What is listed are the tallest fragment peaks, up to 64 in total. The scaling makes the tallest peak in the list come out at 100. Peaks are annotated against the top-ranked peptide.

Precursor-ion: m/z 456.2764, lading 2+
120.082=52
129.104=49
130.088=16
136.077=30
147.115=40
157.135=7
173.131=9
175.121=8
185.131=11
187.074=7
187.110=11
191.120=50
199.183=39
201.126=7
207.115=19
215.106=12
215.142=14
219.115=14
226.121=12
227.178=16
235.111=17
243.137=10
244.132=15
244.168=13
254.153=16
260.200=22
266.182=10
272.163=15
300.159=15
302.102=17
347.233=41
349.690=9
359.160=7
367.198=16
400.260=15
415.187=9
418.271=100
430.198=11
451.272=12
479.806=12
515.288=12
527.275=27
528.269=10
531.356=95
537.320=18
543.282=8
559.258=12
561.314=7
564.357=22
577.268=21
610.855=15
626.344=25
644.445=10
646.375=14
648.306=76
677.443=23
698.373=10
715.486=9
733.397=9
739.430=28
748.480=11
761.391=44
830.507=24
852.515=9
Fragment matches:
136.077 → Imm-Y
175.121 → y1
207.115 → a2
235.111 → b2
451.272 → y3
564.357 → y4
677.443 → y5
748.480 → y6
Ranking:
* YAIILYR (confidence 90%)
Modified residues: none
Monoisotopic mass: 910.5276 Da
Precursor mass error: +11.6 ppm
Explained intensity: 11%
Backbone bonds with an ion: 5 of 6
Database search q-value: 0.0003
Residues whose order the peaks leave open: L5-Y6
Likely also present: VDADLIIVGAHSR [z=3] - b2 215.106, y5 527.275, y6 626.344, y7 739.430, y8 852.515

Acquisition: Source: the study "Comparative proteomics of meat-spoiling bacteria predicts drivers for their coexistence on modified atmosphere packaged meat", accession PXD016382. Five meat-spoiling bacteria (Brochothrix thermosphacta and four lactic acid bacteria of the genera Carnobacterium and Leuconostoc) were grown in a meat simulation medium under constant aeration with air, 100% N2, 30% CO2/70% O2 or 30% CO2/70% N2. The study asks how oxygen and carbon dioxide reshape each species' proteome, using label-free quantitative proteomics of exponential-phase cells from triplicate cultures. The sample: material: bacterial cells; medium: meat simulation medium; time: exponential growth phase. Peptides were generated by digestion with trypsin. Instrument and fragmentation method: Q Exactive HF-X, HCD.